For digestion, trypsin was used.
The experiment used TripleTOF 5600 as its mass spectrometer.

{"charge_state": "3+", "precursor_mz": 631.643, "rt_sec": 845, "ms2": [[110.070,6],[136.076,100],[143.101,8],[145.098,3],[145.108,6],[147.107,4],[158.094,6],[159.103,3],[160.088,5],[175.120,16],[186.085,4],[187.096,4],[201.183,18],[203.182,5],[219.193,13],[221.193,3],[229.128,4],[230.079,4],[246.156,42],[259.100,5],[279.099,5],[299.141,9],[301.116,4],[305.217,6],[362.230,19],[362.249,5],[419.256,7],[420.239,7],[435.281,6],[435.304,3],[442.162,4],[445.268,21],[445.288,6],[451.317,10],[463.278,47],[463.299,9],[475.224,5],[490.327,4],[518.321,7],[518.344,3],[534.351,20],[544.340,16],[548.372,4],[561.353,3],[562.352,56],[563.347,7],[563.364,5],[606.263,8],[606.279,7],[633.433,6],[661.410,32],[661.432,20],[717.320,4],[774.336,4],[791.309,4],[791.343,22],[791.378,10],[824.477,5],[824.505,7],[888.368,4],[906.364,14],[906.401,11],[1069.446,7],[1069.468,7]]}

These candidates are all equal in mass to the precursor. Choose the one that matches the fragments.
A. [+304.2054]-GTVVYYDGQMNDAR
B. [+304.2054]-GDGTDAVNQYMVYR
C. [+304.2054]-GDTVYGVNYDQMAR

It's A: [+304.2054]-GTVVYYDGQMNDAR. Matched fragment ions of the b and y series: 12 for A, 2 for B and 3 for C.

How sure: confident
Labelled peaks: 136.08 is imm. Y | 158.09 is y1-NH3 | 175.12 is y1 | 186.09 is internal GQ | 229.13 is y2-NH3 | 246.16 is y2 | 279.10 is internal YD | 362.23 is b1 | 435.28 is a2 | 442.16 is internal YYD | 445.27 is b2-H2O | 463.28 is b2 | 475.22 is y4 | 534.35 is a3 | 544.34 is b3-H2O | 562.35 is b3 | 606.26 is y5 | 661.41 is b4 | 791.34 is y7 | 824.48 is b5 | 888.37 is y8-H2O | 906.36 is y8 | 1069.45 is y9